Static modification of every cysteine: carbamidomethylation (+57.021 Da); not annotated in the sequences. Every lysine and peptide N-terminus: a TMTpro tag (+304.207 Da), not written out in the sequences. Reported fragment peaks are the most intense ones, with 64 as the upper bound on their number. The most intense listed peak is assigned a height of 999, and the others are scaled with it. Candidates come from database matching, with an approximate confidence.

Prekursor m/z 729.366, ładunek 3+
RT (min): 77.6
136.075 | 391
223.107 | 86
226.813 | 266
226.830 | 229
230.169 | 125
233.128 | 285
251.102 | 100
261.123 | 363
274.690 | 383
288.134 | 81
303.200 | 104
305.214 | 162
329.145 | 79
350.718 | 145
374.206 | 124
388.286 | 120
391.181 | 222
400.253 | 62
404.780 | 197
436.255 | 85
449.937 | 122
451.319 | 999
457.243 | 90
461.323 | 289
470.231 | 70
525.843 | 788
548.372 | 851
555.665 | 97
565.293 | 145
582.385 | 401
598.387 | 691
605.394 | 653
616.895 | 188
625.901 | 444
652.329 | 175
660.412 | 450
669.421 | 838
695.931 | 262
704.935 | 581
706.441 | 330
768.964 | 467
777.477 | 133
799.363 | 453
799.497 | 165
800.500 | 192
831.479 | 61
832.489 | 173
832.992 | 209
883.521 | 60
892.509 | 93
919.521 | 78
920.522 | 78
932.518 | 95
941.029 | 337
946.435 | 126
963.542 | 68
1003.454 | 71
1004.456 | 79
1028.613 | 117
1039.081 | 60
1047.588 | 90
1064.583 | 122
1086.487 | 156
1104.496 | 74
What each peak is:
451.319 → y1 +K
598.387 → y2 +F
669.421 → y3 +A
832.489 → y4 +Y
919.521 → y5 +S
436.255 → b1 +M
565.293 → b2 +E
652.329 → b3 +S
799.363 → b4 +M(+15.99)
946.435 → b5 +F
1003.454 → b6 +G
1104.496 → b7 +T
1086.487 → b7-H2O
136.075 → immonium Y
305.214 → whole tag
920.522 → y5 M+1
1004.456 → b6 M+1
Sequence: MESM(+15.99)FGTYSYAFK
Est. probability: 99%
Mods: oxidation on M4; Elemental formula: C88[13C]14H150N16[15N]4O28S2; Theoretical neutral mass: 2185.0721 Da; Bonds covered: 12 of 12; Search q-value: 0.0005; Protein's organism: Bdellovibrio bacteriovorus; Stretches of unproven order: none
Another precursor seems to contribute: AKIELSSAQQTDVNLPYITADATGPK/5 at m/z 729.61, with y2 548.372, y3 605.394, y4 706.441, y5 777.477, y6 892.509, y7 963.542, y8 1064.583

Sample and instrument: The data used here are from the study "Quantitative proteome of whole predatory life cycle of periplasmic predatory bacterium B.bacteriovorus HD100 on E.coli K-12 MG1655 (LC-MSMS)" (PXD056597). Organism: Bdellovibrio bacteriovorus HD100. Recorded for this sample: strain: HD100 and K-12 MG1655; material: cell pellet; genotype: wild type; medium: Ca/HEPES buffer. enzyme=trypsin. Measured on Orbitrap Fusion Lumos.